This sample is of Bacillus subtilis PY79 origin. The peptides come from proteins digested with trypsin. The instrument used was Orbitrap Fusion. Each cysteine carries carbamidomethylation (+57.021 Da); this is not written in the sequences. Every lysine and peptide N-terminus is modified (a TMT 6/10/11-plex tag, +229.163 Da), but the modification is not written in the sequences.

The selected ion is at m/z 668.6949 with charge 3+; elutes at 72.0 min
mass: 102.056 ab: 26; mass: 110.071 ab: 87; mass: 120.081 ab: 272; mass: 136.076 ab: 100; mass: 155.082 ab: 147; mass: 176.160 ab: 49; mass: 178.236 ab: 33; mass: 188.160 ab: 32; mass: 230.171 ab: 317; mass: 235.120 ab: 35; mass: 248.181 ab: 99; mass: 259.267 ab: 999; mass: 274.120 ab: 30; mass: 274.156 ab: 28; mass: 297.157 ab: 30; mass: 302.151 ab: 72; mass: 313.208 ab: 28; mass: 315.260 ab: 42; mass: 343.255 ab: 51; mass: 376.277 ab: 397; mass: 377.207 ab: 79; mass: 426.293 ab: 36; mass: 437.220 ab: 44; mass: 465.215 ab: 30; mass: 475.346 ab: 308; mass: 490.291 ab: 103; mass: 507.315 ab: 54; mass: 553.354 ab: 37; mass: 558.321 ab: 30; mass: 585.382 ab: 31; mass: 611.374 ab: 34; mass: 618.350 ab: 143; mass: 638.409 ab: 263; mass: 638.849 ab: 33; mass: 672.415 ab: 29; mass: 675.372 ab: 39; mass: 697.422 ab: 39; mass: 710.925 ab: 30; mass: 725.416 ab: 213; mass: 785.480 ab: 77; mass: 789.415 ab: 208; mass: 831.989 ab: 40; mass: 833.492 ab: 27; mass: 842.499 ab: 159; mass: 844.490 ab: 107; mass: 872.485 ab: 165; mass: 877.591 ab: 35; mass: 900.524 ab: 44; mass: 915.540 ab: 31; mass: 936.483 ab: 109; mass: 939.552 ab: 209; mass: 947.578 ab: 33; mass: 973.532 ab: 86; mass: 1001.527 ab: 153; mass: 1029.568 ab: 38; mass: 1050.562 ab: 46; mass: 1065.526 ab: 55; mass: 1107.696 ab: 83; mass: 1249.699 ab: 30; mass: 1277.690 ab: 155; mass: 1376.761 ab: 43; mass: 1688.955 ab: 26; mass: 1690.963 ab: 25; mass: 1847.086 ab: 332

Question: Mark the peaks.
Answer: 376.277 = y1 +K; 475.346 = y2 +V; 638.409 = y3 +Y; 785.480 = y4 +F; 842.499 = y5 +G; 939.552 = y6 +P; 377.207 = b1 +M(+15.99); 490.291 = b2 +L; 618.350 = b3 +Q; 675.372 = b4 +G; 789.415 = b5 +N; 936.483 = b6 +F; 1065.526 = b7 +E; 426.293 = b2-64; 611.374 = b4-64; 725.416 = b5-64; 872.485 = b6-64; 1001.527 = b7-64; 302.151 = int. PGF; 465.215 = int. PGFY; 102.056 = Imm-E; 120.081 = Imm-F; 136.076 = Imm-Y; 230.171 = intact tag

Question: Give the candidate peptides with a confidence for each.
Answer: M(+15.99)LQGNFEPGFYVK
Reliability: very strong, 99%